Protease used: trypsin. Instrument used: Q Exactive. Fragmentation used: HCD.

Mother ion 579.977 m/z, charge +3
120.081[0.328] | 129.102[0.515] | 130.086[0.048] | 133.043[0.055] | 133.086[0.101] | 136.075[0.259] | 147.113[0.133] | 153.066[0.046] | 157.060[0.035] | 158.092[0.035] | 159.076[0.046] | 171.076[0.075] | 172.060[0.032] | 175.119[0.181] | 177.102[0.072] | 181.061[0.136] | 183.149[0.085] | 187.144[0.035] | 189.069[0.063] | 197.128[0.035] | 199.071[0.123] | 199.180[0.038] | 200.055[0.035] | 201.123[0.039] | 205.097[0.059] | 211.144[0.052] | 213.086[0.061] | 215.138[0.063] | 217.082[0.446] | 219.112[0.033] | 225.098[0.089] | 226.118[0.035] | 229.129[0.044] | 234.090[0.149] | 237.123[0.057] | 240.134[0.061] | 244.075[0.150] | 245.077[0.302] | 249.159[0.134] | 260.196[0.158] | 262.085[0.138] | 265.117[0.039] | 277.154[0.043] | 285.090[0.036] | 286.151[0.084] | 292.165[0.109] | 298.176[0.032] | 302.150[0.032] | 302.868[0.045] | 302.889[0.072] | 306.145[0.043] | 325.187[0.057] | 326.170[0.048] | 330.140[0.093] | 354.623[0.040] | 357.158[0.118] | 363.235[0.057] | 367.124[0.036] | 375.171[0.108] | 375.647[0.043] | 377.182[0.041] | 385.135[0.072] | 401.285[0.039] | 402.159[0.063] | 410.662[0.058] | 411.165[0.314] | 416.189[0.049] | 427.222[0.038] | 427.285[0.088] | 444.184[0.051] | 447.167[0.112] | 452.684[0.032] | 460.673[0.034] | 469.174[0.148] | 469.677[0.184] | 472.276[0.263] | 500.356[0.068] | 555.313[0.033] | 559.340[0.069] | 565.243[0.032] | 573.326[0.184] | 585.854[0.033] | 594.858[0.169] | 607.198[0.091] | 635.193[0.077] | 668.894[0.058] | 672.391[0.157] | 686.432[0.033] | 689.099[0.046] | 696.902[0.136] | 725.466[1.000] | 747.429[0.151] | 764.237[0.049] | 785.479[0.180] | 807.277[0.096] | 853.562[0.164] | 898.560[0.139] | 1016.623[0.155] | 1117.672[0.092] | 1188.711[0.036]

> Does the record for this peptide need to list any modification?
No modifications to list.

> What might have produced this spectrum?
{"DETGFATYKPQVIIR": "99%"}

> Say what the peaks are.
120.081: immonium F, 136.075: immonium Y, 158.092: y1-NH3, 175.119: y1, 217.082: a2, 245.077: b2, 306.145: TGF internal, 325.187: PQV internal, 363.235: y6++, 377.182: TGFA internal, 385.135: b4-H2O, 401.285: y3, 427.285: y7++, 500.356: y4, 559.340: y9++, 585.854: y10-H2O++, 594.858: y10++, 696.902: y12++, 725.466: y6, 747.429: y13++, 853.562: y7, 1016.623: y8, 1117.672: y9, 1188.711: y10

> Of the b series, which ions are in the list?
b2.

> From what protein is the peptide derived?
Laminin subunit alpha-2 (Lama2, Q60675), residues 1259 to 1273.